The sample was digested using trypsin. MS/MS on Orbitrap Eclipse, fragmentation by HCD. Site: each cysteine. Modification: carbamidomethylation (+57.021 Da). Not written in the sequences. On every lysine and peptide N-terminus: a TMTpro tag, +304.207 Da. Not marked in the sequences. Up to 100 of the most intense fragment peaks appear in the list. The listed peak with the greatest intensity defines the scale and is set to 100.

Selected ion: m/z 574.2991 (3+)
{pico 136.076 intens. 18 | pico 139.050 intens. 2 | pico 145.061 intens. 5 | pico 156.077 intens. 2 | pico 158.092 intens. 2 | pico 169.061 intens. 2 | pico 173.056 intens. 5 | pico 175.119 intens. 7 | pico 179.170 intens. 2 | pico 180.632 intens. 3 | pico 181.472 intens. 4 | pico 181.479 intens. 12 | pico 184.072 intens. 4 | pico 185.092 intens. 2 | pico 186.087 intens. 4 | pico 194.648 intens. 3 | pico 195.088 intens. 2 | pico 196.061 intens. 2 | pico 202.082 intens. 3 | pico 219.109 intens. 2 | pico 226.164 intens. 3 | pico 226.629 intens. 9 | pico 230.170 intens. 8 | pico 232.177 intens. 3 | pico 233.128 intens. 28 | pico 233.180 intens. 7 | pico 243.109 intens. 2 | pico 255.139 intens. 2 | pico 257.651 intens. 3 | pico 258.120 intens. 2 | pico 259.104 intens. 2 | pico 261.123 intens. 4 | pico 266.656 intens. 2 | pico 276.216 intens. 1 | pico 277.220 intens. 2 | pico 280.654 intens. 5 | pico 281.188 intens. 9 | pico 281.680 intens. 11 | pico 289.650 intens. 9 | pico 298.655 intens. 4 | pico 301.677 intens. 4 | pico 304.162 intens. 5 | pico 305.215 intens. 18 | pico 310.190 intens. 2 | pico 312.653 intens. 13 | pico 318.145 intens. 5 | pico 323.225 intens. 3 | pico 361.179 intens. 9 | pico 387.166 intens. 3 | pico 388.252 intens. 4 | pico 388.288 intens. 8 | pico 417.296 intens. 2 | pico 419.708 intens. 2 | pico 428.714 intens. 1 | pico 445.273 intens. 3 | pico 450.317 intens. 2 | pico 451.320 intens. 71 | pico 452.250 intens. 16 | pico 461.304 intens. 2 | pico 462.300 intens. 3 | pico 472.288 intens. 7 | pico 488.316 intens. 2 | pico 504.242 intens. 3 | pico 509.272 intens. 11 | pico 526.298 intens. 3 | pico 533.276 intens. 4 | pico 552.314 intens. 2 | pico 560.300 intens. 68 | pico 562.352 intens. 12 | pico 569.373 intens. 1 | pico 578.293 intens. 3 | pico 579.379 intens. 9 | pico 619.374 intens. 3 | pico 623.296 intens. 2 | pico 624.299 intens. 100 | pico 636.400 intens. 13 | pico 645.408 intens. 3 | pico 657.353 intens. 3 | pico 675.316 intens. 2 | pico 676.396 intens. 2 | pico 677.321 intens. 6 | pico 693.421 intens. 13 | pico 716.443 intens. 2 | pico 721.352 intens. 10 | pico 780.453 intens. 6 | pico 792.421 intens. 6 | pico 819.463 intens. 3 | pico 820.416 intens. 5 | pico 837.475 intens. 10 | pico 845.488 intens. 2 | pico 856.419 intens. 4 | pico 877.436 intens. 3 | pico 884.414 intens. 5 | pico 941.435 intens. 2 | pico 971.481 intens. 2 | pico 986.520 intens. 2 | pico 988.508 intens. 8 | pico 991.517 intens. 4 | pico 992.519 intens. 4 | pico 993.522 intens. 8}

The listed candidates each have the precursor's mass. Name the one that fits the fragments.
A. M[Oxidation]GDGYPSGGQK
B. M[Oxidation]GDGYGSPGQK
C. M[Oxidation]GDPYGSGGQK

C, which is M[Oxidation]GDPYGSGGQK.

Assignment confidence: very high, 99%
Peak assignments: b3+ = 624.299; y1+ = 451.320; b3-CH4SO+ = 560.300; internal PY-CO = 233.128; cleaved tag = 305.215; Imm-Y = 136.076; b1+ = 452.250; y3+ = 636.400; y4+ = 693.421; y2-NH3+ = 562.352; y2-NH3++ = 281.680; b2+ = 509.272; y6+ = 837.475; b4+ = 721.352; y2+ = 579.379; y5+ = 780.453; internal GS = 145.061; internal PYG = 318.145; internal GD = 173.056; b5-CH4SO+ = 820.416; b5+ = 884.414; internal PY = 261.123; internal GSG-H2O = 184.072; internal GQ = 186.087; a5+ = 856.419; b2-CH4SO+ = 445.273; b6-CH4SO+ = 877.436; y3-NH3+ = 619.374; y1++ = 226.164; b4-CH4SO+ = 657.353; y6-H2O+ = 819.463; internal GSG = 202.082; y4-NH3+ = 676.396; y3-NH3++ = 310.190; b6+ = 941.435; internal GGQ = 243.109; internal GSGG = 259.104; internal GQ-CO = 158.092